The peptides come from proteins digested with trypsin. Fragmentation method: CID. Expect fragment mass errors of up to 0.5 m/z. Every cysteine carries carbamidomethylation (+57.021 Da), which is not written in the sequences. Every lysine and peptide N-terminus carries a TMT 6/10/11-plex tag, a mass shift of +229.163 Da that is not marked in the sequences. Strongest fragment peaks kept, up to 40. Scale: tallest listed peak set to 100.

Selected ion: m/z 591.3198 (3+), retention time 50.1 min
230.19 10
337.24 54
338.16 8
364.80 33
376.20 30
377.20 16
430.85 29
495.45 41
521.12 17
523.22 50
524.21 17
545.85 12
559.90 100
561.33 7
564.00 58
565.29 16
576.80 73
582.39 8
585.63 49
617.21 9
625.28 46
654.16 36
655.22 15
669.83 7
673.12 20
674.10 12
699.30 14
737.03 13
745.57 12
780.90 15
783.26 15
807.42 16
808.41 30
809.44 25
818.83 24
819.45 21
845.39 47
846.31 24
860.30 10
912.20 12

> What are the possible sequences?
RFTPEEEMFK
Estimated confidence: very high

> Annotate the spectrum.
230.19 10 ?
337.24 54 ?
338.16 8 ?
364.80 33 ?
376.20 30 y1
377.20 16 ?
430.85 29 b5^2+
495.45 41 b6^2+
521.12 17 y6^2+
523.22 50 y2
524.21 17 y2 iso1
545.85 12 ?
559.90 100 b7^2+
561.33 7 ?
564.00 58 ?
565.29 16 ?
576.80 73 ?
582.39 8 ?
585.63 49 p-18^3+
617.21 9 ?
625.28 46 b8^2+
654.16 36 y3
655.22 15 y3 iso1
669.83 7 ?
673.12 20 ?
674.10 12 ?
699.30 14 b9^2+
737.03 13 ?
745.57 12 ?
780.90 15 ?
783.26 15 y4
807.42 16 ?
808.41 30 ?
809.44 25 ?
818.83 24 ?
819.45 21 ?
845.39 47 ?
846.31 24 ?
860.30 10 b5
912.20 12 y5

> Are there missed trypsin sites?
The missed-cleavage count is 1, with no cut after R1.

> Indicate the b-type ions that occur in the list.
b5, b6, b7, b8 and b9.

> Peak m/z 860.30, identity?
The peak at m/z 860.30 is assigned to b5, which represents the first 5 residues (RFTPE), charge 1+.

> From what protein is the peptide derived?
Ankyrin-2 (Ank2, Q8C8R3), residues 2540 to 2549.